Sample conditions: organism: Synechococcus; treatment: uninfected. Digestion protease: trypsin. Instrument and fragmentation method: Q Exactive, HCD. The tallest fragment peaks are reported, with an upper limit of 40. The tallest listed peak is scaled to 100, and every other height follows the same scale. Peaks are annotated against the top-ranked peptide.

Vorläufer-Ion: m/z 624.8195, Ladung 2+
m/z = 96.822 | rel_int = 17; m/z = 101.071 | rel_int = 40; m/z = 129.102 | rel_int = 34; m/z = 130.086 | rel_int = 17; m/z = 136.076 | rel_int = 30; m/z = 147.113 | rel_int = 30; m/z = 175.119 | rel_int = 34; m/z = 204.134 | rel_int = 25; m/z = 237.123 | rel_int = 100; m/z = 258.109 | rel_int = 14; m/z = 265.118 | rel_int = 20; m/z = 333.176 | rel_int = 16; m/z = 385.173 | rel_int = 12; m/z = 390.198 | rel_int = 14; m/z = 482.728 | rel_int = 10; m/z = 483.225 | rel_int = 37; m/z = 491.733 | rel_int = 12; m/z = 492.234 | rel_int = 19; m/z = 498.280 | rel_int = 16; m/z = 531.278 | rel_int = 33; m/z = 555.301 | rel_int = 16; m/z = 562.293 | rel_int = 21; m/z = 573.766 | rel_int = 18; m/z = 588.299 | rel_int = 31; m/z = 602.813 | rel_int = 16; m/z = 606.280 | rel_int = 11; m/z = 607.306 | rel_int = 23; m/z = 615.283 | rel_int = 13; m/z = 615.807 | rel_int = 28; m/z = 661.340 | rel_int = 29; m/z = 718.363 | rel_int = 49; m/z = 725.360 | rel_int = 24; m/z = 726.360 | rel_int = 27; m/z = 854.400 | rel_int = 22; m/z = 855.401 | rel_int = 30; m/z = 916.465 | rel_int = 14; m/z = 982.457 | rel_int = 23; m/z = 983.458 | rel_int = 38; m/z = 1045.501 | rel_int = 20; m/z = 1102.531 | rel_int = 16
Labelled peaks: {"y1": 147.113, "y2": 333.176, "y3": 390.198, "y5": 588.299, "b5": 498.280, "b6": 661.340, "b9": 916.465, "b10": 1102.531, "y1-H2O": 129.102, "y1-NH3": 130.086, "imm(Q)": 101.071, "imm(Y)": 136.076}
ID: GRGQVYPTGE(cam)K 0.20; (cam)-GRGQVYPTGEK 0.05
Positional isomers that this scan does not fully resolve.
Observed mass: 1247.624 Da